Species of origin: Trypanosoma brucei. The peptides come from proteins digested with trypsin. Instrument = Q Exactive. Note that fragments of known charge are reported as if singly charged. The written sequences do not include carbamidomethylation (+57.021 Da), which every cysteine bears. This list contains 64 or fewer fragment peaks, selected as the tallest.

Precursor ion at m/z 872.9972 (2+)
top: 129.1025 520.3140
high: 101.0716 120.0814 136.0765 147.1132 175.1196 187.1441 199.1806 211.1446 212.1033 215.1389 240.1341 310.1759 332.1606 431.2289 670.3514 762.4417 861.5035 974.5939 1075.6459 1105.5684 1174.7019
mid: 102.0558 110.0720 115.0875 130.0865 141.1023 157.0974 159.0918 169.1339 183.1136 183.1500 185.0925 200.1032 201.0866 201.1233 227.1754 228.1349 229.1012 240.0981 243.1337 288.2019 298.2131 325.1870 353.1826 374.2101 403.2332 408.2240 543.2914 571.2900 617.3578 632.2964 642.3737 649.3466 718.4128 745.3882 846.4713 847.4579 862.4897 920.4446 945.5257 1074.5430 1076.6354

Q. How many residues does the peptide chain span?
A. 15 residues.

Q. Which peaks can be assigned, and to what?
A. 147.1132 -> y1 +K; 310.1759 -> y2 +Y; 520.3140 -> y4 +PL; 649.3466 -> y5 +E; 762.4417 -> y6 +L; 861.5035 -> y7 +V; 974.5939 -> y8 +L; 1075.6459 -> y9 +T; 1174.7019 -> y10 +V; 240.1341 -> b2 +(pyro)-QK; 571.2900 -> b5 +PSF; 670.3514 -> b6 +V; 718.4128 -> b13^2+; 129.1025 -> y1-18; 130.0865 -> y1-17; 543.2914 -> a5; 157.0974 -> PS-28 internal; 183.1136 -> VT-18 internal; 183.1500 -> PL-28 internal; 185.0925 -> PS internal; 187.1441 -> TL-28 internal; 201.1233 -> VT internal; 211.1446 -> PL internal; 215.1389 -> TL internal; 243.1337 -> LE internal; 332.1606 -> PSF internal; 374.2101 -> PLY internal; 431.2289 -> PSFV internal; 101.0716 -> Q immonium; 102.0558 -> E immonium; 120.0814 -> F immonium; 136.0765 -> Y immonium

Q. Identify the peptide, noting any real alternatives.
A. (pyro)-QKPSFVTLVLEPLYK (secure)

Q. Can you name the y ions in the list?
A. y1, y2, y4, y5, y6, y7, y8, y9 and y10.